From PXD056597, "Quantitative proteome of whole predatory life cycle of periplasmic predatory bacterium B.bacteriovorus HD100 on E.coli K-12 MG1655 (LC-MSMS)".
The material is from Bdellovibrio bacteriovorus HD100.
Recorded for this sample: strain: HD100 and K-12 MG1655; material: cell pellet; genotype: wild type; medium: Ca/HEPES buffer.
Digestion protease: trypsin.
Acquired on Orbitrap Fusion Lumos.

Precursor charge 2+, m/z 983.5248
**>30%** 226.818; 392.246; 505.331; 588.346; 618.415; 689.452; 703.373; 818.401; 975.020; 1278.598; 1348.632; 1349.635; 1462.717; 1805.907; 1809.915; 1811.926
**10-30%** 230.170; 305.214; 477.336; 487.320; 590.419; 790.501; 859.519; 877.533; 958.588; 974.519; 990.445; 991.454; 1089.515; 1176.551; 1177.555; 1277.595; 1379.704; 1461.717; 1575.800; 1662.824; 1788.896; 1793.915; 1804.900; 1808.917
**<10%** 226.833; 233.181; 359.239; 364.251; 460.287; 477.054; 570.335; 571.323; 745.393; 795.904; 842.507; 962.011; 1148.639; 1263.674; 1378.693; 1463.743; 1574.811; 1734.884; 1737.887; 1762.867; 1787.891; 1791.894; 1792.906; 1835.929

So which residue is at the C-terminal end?
That is arginine (R).

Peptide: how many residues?
It has 16 residues.

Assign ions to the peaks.
305.214 → cleaved tag
359.239 → y3
364.251 → a1
392.246 → b1
460.287 → y4
477.336 → a2
487.320 → b2-H2O
505.331 → b2
570.335 → y5-H2O
571.323 → y5-NH3
588.346 → y5
590.419 → a3
618.415 → b3
689.452 → b4
703.373 → y6
790.501 → b5
818.401 → y7
859.519 → b6-H2O
877.533 → b6
958.588 → b7-H2O
974.519 → parent-H2O²⁺
990.445 → y9
991.454 → y9 isotope
1089.515 → y10
1148.639 → b9
1176.551 → y11
1177.555 → y11 isotope
1263.674 → b10
1277.595 → y12
1348.632 → y13
1349.635 → y13 isotope
1378.693 → b11
1379.704 → b11 isotope
1461.717 → y14
1574.811 → y15

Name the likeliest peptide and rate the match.
(tmtpro)-SLLATSVGDDDQTALR
Confidence: near certain, 99%

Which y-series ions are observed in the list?
y3, y4, y5, y6, y7, y9, y10, y11, y12, y13, y14 and y15.